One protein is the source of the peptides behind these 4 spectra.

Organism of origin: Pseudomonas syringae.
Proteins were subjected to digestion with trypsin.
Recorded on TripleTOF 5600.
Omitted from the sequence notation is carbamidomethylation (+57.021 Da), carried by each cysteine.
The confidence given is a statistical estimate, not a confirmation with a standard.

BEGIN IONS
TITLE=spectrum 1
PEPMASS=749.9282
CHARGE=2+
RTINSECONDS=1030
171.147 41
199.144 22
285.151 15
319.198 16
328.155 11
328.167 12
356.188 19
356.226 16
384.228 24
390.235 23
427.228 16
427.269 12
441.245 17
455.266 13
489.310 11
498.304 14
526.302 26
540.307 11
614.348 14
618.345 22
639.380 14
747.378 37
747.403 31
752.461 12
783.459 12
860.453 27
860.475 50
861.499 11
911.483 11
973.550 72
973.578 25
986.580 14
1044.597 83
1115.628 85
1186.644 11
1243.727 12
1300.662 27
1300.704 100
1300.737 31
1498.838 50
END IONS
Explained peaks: 319.20 [y3 +ATK], 390.24 [y4 +A], 489.31 [y5 +V], 618.35 [y6 +E], 747.38 [y7 +E], 860.48 [y8 +L], 973.55 [y9 +L], 1044.60 [y10 +A], 1115.63 [y11 +A], 1186.64 [y12 +A], 1300.70 [y14 +GG], 199.14 [b2 +VV], 384.23 [b5 +GGA], 455.27 [b6 +A], 526.30 [b7 +A], 639.38 [b8 +L], 752.46 [b9 +L], 171.15 [a2], 356.23 [a5], 427.27 [a6], 498.30 [a7], 1498.84 [p]
Likeliest peptide: VVGGAAALLEEVAATK
Conf.: near certain, 99%

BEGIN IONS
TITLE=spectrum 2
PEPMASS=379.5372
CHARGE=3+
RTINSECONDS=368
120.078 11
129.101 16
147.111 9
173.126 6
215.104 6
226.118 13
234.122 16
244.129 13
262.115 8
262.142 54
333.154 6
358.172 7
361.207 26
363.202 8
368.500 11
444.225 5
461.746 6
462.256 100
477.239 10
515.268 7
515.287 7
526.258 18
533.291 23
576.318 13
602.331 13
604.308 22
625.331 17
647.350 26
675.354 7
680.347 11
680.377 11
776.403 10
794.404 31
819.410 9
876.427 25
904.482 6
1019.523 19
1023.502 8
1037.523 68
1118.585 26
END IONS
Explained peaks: 147.11 [y1 +K], 262.14 [y2 +D], 361.21 [y3 +V], 462.26 [y4 +T], 533.29 [y5 +A], 794.40 [y7 +NF], 461.75 [y8^2 +K], 1037.52 [y9 +D], 215.10 [b2 +VD], 604.31 [b5 +KNF], 675.35 [b6 +A], 776.40 [b7 +T], 129.10 [y1-H2O], 244.13 [y2-H2O], 515.29 [y5-H2O], 904.48 [y8-H2O], 1019.52 [y9-H2O], 647.35 [a6], 333.15 [internal NFA], 358.17 [internal DKN]
Likeliest peptide: VDKNFATVDK
Conf.: near certain, 99%

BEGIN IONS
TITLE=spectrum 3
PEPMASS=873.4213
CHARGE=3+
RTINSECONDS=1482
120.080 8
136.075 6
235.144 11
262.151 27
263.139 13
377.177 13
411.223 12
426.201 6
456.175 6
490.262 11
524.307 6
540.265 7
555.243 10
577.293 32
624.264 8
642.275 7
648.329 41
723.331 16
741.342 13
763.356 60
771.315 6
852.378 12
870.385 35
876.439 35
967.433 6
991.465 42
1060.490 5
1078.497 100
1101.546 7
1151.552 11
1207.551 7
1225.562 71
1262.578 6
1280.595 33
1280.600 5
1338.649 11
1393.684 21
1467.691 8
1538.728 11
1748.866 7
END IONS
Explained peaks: 262.15 [y2 +SR], 377.18 [y3 +D], 490.26 [y4 +I], 577.29 [y5 +S], 648.33 [y6 +A], 763.36 [y7 +D], 876.44 [y8 +L], 991.47 [y9 +D], 1078.50 [y10 +S], 1225.56 [y11 +F], 1338.65 [y12 +L], 1467.69 [y13 +E], 1538.73 [y14 +A], 1748.87 [y16 +PI], 263.14 [b2 +VY], 426.20 [b3 +Y], 555.24 [b4 +E], 642.28 [b5 +S], 741.34 [b6 +V], 870.39 [b7 +E], 967.43 [b8 +P], 1151.55 [b10 +IA], 1280.60 [b11 +E], 1393.68 [b12 +L], 1060.49 [y10-H2O], 1207.55 [y11-H2O], 624.26 [b5-H2O], 723.33 [b6-H2O], 852.38 [b7-H2O], 1262.58 [b11-H2O], 235.14 [a2], 411.22 [internal EPIA], 456.18 [internal YYE], 524.31 [internal PIAEL], 120.08 [F immonium], 136.08 [Y immonium]
Likeliest peptide: VYYESVEPIAELFSDLDASIDSR
Conf.: near certain, 99%

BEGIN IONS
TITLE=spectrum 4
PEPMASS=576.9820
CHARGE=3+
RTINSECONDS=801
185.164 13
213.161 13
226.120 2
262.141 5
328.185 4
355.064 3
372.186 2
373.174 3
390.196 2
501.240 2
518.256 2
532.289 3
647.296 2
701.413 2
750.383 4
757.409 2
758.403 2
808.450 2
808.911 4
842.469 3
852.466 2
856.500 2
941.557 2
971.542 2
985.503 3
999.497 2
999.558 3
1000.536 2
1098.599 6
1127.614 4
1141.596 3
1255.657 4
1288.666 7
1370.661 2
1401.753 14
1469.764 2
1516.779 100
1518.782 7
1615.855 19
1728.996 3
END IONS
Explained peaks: 262.14 [y2 +DK], 390.20 [y3 +Q], 518.26 [y4 +Q], 647.30 [y5 +E], 985.50 [y8 +PQI], 1141.60 [y9 +R], 1288.67 [y10 +F], 1401.75 [y11 +L], 1516.78 [y12 +D], 1615.86 [y13 +V], 213.16 [b2 +IV], 328.19 [b3 +D], 372.19 [y3-H2O], 373.17 [y3-NH3], 501.24 [y4-NH3], 750.38 [y12-NH3^2], 185.16 [a2], 226.12 [internal PQ], 532.29 [internal DLFR]
Likeliest peptide: IVDLFRPQIEQQDK
Conf.: near certain, 99%

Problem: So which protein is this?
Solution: Iron uptake system component EfeM (efeM, Q4ZR20).

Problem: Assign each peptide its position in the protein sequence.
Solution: VYYESVEPIAELFSDLDASIDSR (87-109), VVGGAAALLEEVAATK (169-184), IVDLFRPQIEQQDK (210-223), VDKNFATVDK (229-238).

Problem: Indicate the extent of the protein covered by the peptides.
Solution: Covered residues: 63/285 (22%).